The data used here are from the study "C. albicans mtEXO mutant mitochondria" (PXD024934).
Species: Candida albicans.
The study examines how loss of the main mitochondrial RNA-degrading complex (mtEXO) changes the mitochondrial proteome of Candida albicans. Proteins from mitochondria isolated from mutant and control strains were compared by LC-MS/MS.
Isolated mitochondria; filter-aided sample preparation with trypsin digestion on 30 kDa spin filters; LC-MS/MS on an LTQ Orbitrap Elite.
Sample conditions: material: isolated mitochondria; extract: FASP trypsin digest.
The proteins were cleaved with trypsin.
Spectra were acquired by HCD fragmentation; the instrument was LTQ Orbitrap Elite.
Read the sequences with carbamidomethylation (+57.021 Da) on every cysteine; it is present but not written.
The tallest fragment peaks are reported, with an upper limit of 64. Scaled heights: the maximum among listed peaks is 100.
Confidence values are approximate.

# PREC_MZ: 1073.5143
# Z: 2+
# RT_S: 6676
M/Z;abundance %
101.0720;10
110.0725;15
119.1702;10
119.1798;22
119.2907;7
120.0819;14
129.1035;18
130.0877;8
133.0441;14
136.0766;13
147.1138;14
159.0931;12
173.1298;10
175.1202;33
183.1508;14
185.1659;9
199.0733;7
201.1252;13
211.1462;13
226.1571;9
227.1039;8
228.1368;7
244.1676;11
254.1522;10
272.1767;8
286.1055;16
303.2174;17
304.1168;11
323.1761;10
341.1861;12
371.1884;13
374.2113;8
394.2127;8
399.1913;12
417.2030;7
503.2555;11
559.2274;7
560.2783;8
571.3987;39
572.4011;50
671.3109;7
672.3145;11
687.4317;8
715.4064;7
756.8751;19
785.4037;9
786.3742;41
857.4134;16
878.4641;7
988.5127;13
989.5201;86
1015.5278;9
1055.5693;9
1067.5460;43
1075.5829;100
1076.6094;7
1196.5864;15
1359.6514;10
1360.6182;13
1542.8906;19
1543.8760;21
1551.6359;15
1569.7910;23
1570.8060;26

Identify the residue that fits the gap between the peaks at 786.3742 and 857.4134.
Gap: 71.0392 | Match: alanine (A) | Residue mass: 71.0371

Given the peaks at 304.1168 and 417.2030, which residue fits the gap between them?
The gap equals 113.0862 and corresponds to leucine or isoleucine (L/I), which has a residue mass of 113.0841.

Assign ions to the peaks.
{"y1 +K": 147.1138, "y4 +SYY": 560.2783, "y6 +PE": 786.3742, "y7 +A": 857.4134, "y9 +PI": 1067.5460, "y10 +E": 1196.5864, "y11 +Y": 1359.6514, "y13 +PL": 1569.7910, "y13(2+)": 785.4037, "b3 +ESS": 304.1168, "b4 +L": 417.2030, "y1-18": 129.1035, "y1-17": 130.0877, "y5-18": 671.3109, "b2-18": 199.0733, "b3-18": 286.1055, "b4-18": 399.1913, "b5-18": 559.2274, "int(PLY)": 374.2113, "int(PLYE)": 503.2555, "immonium C(cam)": 133.0441, "immonium Y": 136.0766, "y13+i": 1570.8060}

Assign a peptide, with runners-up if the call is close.
ESSLCPLYEPIAPESYYK
Probability correct: 99%

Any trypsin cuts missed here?
The peptide contains none.

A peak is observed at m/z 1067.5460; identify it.
Identity of m/z 1067.5460: y9 - the last 9 residues (PIAPESYYK), charge 1+.

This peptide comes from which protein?
Gly-Xaa carboxypeptidase (CAALFM_C403050CA, A0A1D8PLQ3), residues 51 to 68.

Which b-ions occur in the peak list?
b3 and b4.